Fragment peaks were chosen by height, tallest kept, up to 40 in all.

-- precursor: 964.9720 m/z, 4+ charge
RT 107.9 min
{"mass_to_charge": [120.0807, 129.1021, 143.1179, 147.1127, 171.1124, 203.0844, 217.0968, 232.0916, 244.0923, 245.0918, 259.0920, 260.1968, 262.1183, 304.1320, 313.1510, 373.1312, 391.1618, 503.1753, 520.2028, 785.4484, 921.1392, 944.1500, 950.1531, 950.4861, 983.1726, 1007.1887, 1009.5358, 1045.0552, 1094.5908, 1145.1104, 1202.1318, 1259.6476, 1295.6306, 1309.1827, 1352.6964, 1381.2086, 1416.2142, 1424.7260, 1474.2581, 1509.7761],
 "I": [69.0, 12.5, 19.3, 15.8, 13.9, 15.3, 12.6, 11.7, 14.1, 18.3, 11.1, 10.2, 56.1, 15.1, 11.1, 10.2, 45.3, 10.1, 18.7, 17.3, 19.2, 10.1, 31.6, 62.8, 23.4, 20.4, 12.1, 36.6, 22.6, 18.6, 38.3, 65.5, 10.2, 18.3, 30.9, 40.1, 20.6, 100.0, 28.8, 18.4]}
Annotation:
147.1127	y1 +K
260.1968	y2 +L
785.4484	y13(2+)
1009.5358	y16(2+) +FWD
1045.0552	y17(2+) +A
1094.5908	y18(2+) +V
1145.1104	y19(2+) +T
1202.1318	y20(2+) +N
1259.6476	y21(2+) +D
1309.1827	y22(2+) +V
1352.6964	y23(2+) +S
1381.2086	y24(2+) +G
921.1392	y24(3+)
1424.7260	y25(2+) +S
950.1531	y25(3+)
1474.2581	y26(2+) +V
983.1726	y26(3+)
1509.7761	y27(2+) +A
262.1183	b2 +FN
391.1618	b3 +E
520.2028	b4 +E
129.1021	y1-18
1416.2142	y25-17(2+)
245.0918	b2-17
503.1753	b4-17
143.1179	internal-AV-28
171.1124	internal-AV
203.0844	internal-MA
232.0916	internal-SGS
244.0923	internal-NE
259.0920	internal-EE
304.1320	internal-TMA
120.0807	immonium F
950.4861	y25(3+) M+1
Matches:
1. FNEESTMAVSGSVDNTVAFWDVMSRRQEPVQVLK (confidence 0.99)
Modified residues: none
Elemental formula: C167H262N46O55S2
Calculated mass: 3855.8560 Da
Intensity explained: 93%
Backbone bonds with an ion: 18 of 33
Source protein: WD repeat domain-containing protein 83 (LOC113508999, A0A7E5X484)
Residues: 106-139
Protein's organism: Trichoplusia ni
Neutral mass: 3855.859 Da
Residues the ladder does not order: F1-N2, S5-M7, F19-D21, V22-V32

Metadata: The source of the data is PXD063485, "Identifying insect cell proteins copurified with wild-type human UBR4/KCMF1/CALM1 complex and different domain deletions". organism=Trichoplusia ni. The sample: strain: High Five cells; material: purified recombinant human UBR4/KCMF1/CALM1 complex with copurified insect proteins; extract: HisTrap affinity and size-exclusion purification. Protease: trypsin. Instrument: Orbitrap Exploris 480, HCD.